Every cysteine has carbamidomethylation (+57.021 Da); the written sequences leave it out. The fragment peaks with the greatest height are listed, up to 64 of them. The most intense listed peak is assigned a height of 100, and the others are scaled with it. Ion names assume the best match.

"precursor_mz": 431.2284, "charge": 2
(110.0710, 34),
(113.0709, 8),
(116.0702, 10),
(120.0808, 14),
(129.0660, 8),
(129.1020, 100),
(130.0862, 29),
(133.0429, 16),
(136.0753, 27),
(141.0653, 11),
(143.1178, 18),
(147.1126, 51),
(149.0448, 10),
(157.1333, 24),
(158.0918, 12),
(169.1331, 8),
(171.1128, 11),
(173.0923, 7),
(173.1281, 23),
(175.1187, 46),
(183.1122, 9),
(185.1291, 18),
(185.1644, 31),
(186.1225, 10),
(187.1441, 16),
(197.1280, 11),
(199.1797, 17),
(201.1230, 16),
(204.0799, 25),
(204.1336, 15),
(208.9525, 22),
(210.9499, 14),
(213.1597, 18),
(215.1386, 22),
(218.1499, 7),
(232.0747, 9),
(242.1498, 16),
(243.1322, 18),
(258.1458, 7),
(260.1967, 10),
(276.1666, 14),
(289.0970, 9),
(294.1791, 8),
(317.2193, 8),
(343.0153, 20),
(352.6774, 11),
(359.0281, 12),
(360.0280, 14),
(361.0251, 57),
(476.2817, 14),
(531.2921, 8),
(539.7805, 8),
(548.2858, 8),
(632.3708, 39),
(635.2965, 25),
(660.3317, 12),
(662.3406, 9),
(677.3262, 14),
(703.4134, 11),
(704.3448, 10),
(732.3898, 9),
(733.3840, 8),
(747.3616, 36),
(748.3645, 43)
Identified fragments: 129.1020: y1-H2O+, 130.0862: y1-NH3+, 133.0429: C(cam) immonium, 147.1126: y1+, 157.1333: a2+, 185.1291: b2+, 260.1967: y2+, 317.2193: y3+, 548.2858: y5+, 677.3262: y6+, 748.3645: y7+
Best hit: IAEACGIK, probability 0.99
Mods: only the fixed ones; Monoisotopic mass: 860.4426 Da; Cleavages seen: 6 of 7; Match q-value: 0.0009; Observed mass: 860.442 Da; Residues the ladder does not order: A4-C5

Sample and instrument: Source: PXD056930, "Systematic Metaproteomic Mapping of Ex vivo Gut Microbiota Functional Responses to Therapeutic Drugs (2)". Sample conditions: organism: human gut metagenome; material: feces (ex vivo cultured gut microbiota). Digest: trypsin. Spectra were recorded on Orbitrap Exploris 480 using HCD fragmentation.